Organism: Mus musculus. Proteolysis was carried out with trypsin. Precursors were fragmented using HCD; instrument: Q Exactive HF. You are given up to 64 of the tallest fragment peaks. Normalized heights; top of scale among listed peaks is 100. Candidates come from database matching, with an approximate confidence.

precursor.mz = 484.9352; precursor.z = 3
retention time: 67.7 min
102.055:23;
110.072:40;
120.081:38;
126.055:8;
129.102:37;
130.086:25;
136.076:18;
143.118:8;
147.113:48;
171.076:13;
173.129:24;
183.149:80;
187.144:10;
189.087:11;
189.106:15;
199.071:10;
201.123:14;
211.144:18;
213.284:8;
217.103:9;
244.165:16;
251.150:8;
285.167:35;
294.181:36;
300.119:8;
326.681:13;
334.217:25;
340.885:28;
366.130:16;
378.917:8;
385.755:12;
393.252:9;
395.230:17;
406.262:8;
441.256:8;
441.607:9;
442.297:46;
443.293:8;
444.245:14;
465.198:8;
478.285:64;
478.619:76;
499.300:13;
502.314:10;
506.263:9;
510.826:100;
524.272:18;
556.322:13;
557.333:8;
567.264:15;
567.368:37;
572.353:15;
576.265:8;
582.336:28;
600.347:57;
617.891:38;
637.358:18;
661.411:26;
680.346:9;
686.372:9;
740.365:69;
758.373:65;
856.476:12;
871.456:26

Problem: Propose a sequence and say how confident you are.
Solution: LRTAGTICLETFK - very strong, 99%

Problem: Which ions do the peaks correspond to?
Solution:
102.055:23 immonium E;
110.072:40 unknown;
120.081:38 immonium F;
126.055:8 unknown;
129.102:37 y1-H2O;
130.086:25 y1-NH3;
136.076:18 unknown;
143.118:8 unknown;
147.113:48 y1;
171.076:13 unknown;
173.129:24 unknown;
183.149:80 unknown;
187.144:10 unknown;
189.087:11 unknown;
189.106:15 unknown;
199.071:10 unknown;
201.123:14 unknown;
211.144:18 unknown;
213.284:8 unknown;
217.103:9 unknown;
244.165:16 unknown;
251.150:8 unknown;
285.167:35 unknown;
294.181:36 y2;
300.119:8 unknown;
326.681:13 unknown;
334.217:25 unknown;
340.885:28 unknown;
366.130:16 unknown;
378.917:8 unknown;
385.755:12 unknown;
393.252:9 unknown;
395.230:17 y3;
406.262:8 unknown;
441.256:8 unknown;
441.607:9 unknown;
442.297:46 unknown;
443.293:8 unknown;
444.245:14 unknown;
465.198:8 unknown;
478.285:64 unknown;
478.619:76 unknown;
499.300:13 b5;
502.314:10 unknown;
506.263:9 y9++;
510.826:100 unknown;
524.272:18 y4;
556.322:13 unknown;
557.333:8 unknown;
567.264:15 unknown;
567.368:37 unknown;
572.353:15 a6;
576.265:8 unknown;
582.336:28 b6-H2O;
600.347:57 b6;
617.891:38 unknown;
637.358:18 y5;
661.411:26 unknown;
680.346:9 unknown;
686.372:9 unknown;
740.365:69 y6;
758.373:65 unknown;
856.476:12 unknown;
871.456:26 unknown

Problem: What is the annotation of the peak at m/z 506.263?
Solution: m/z 506.263 is labelled y9++, which refers to the last 9 residues (GTICLETFK), charge 2+.

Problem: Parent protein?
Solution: Eukaryotic peptide chain release factor GTP-binding subunit ERF3B (Gspt2, Q149F3), residues 590 to 602; it is shared, with other genes numbering 1.

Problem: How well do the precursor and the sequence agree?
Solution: theoretical_mz=484.9342; error=+2.2 ppm.